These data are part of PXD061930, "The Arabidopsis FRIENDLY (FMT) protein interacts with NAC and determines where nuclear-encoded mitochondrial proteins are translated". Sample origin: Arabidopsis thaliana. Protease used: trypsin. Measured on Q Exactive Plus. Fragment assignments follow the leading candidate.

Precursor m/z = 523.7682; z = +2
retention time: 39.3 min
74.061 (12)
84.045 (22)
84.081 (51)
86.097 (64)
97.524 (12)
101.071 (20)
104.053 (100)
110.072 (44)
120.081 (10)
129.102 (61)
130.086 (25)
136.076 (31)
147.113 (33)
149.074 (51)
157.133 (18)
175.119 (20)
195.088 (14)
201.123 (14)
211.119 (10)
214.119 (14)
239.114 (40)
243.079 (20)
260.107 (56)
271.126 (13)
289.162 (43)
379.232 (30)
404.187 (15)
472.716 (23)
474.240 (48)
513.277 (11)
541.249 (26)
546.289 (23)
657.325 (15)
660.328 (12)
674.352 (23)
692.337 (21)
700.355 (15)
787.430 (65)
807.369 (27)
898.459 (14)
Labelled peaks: y(1)+ +K (147.113), y(5)+ (546.289), y(6)+ +Q (674.352), y(7)+ +L (787.430), b(2)+ +MQ (260.107), y(1)-H2O+ (129.102), y(1)-NH3+ (130.086), y(2)-NH3+ (201.123), y(6)-NH3+ (657.325), y(8)-NH3+ (898.459), b(2)-NH3+ (243.079), immonium E-H2O (84.045), immonium K-NH3 (84.081), immonium L/I (86.097), immonium Q (101.071), immonium M (104.053)
Sequence: MQLQAEQAK
Chance of being right: 0.99
Calculated mass: 1045.5226 Da
Intensity explained: 52%
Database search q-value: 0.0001
Order taken from the database: M1-Q2, A5-A8